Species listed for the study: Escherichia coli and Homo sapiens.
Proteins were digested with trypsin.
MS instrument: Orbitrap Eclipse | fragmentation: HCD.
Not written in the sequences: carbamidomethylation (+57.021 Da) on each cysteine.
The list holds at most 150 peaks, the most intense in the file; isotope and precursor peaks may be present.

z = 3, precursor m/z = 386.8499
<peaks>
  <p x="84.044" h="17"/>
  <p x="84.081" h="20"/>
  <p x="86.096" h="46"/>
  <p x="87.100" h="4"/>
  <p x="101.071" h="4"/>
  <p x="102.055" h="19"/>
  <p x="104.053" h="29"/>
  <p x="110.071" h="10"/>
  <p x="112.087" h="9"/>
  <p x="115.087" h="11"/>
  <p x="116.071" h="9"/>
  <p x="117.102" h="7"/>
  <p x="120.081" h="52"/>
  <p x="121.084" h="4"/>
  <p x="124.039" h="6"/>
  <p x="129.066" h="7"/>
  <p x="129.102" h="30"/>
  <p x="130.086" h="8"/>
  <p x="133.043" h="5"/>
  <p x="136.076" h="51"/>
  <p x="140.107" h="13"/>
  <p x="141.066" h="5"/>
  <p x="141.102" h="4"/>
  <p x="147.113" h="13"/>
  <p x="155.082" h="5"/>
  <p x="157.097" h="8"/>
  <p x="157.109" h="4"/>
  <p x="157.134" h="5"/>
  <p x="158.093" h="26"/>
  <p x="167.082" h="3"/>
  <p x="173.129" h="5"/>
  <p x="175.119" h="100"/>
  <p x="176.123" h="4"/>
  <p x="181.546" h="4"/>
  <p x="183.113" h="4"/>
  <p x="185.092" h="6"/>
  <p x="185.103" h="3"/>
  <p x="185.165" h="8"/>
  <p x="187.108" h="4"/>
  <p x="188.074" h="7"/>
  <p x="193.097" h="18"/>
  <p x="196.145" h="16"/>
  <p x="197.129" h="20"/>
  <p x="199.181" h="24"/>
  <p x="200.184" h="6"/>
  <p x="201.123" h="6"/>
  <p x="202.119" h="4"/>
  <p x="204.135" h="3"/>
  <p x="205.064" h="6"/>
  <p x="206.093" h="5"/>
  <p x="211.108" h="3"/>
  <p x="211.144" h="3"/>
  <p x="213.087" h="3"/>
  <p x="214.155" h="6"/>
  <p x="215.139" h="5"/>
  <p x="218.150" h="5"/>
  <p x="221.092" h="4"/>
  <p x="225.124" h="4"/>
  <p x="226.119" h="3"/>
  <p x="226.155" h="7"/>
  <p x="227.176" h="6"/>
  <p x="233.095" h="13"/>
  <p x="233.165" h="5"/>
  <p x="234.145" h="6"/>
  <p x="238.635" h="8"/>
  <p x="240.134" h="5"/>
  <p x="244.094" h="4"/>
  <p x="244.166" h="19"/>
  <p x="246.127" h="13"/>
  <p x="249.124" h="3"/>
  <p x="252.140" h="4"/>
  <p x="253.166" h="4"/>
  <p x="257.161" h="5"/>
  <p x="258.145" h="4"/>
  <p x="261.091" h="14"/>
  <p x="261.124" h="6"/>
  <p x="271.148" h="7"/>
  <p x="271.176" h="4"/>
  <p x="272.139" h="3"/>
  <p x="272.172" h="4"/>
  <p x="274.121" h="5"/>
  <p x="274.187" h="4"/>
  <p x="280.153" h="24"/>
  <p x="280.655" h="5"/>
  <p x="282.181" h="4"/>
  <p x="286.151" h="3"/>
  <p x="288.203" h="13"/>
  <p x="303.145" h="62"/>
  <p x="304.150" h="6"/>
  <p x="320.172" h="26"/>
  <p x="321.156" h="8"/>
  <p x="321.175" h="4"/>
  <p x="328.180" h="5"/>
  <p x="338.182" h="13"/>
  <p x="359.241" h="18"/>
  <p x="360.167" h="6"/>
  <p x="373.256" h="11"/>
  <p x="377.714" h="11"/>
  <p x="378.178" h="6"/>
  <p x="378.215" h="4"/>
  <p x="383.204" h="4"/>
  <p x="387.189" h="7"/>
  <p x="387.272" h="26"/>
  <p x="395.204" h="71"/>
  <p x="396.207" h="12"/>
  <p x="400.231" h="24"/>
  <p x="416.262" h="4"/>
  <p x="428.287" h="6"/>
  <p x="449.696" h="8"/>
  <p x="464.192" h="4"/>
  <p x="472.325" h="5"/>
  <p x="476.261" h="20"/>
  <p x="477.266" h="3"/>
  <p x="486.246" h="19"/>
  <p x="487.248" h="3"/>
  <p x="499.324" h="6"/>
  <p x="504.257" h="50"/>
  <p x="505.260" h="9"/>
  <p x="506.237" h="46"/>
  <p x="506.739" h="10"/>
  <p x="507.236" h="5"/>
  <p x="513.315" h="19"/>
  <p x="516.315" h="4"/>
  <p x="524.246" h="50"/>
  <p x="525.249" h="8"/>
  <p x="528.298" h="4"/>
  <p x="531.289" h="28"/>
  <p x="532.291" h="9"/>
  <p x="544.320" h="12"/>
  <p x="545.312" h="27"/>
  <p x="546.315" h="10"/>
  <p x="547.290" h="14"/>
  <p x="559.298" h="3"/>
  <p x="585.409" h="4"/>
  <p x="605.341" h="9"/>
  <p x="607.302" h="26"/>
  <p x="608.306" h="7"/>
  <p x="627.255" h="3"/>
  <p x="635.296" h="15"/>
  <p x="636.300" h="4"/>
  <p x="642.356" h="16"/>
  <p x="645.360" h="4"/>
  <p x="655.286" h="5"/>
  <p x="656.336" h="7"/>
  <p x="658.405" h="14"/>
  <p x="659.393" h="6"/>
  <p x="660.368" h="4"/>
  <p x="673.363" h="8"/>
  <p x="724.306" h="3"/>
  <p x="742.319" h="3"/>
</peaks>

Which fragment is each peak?
175.119 [y1 +R], 338.182 [y2 +Y], 395.204 [y3 +G], 524.246 [y4 +E], 655.286 [y5 +M], 742.319 [y6 +S], 320.172 [b2 +YR], 504.257 [b4 +PS], 635.296 [b5 +M], 157.109 [y1-H2O], 158.093 [y1-NH3], 321.156 [y2-NH3], 378.178 [y3-NH3], 506.237 [y4-H2O], 724.306 [y6-H2O], 303.145 [b2-NH3], 486.246 [b4-H2O], 476.261 [a4], 607.302 [a5], 84.044 [imm E-H2O], 102.055 [imm E], 104.053 [imm M], 112.087 [imm R-NH3], 136.076 [imm Y], 176.123 [y1 M+1], 304.150 [b2-NH3 M+1], 321.175 [b2 M+1], 396.207 [y3 M+1], 477.266 [a4 M+1], 487.248 [b4-H2O M+1], 505.260 [b4 M+1], 507.236 [y4-H2O M+1], 525.249 [y4 M+1], 608.306 [a5 M+1], 636.300 [b5 M+1]

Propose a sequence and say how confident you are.
* YRPSMEGYR, secure, 99%

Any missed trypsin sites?
No, none.